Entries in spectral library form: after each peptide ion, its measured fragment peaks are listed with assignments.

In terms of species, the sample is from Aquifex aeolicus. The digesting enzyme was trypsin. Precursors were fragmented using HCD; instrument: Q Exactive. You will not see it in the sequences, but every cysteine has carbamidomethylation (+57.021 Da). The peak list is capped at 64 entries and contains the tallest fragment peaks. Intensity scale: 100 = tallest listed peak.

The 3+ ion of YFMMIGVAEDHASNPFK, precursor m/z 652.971
169.133 6
171.112 8 int IG
175.119 6
180.102 9
181.097 6
183.149 6
187.089 7
187.108 7
187.144 6
191.118 9
201.124 28
211.144 12
213.087 8
217.136 18 int MI-28
227.175 12
228.135 8 int GVA
229.118 10
235.093 15 int MM-28
235.144 6
245.130 9 int MI
249.159 9
251.121 6 int FM-28
263.088 18 int MM
277.154 7 y2-17
279.116 8 int FM
283.144 100 a2
302.153 7 int MIG
310.212 40
311.139 53 b2
355.070 14
357.249 7
373.226 6 y3-18
391.236 12 y3
395.301 13
423.296 41
442.179 15 b3
508.385 8
536.381 19
540.373 11
558.258 12 y10^2
574.327 8
592.310 7 y5
607.798 7 y11^2
636.305 28 y12^2
663.346 7 y6
690.879 12
692.846 18 y13^2
703.379 9
743.409 13
758.365 14 y14^2
781.479 13
800.403 11 y7
816.468 11
823.891 12 y15^2
881.374 10
915.434 14 y8
917.443 7
993.558 10
1030.525 8
1044.518 13
1115.509 33 y10
1256.541 6
1271.596 25 y12
1385.691 6
P(correct): 0.99

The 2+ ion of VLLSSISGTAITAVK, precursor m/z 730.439
159.092 5
159.113 5
169.134 9
173.128 8 int LS-28
175.119 6
183.149 5
185.165 64 a2
187.109 3
199.181 7 int LL-28
201.124 15 int LS
213.160 100 b2
217.137 5
227.175 9 int LL
228.134 4
243.135 3
246.182 4 y2
252.135 5
270.145 19 int LSS-18
281.222 5
282.181 8
288.156 4 int LSS
300.191 5 y3-17
314.173 3
314.207 4 int LLS
317.219 6 y3
326.243 22 b3
355.232 3
369.213 14
383.229 7
387.221 4 int TAIT
395.265 7 b4-18
413.275 7 b4
418.265 21 y4
430.228 4
464.289 5
482.296 14 b5-18
500.307 5 b5
515.298 8 y11-18^2
531.279 3
531.353 6 y5
584.304 5
595.382 4 b6-18
602.306 5
602.391 9 y6
662.885 4
701.382 3
703.440 6 y7
760.325 5
760.456 39 y8
829.481 6 y9-18
847.488 97 y9
857.482 5
858.500 5 b9
904.469 4
960.578 32 y10
988.519 3
1018.540 4
1029.586 5 y11-18
1047.606 37 y11
1098.613 5
1100.565 3
1116.627 5 y12-18
1134.636 76 y12
1247.720 35 y13
P(correct): 0.99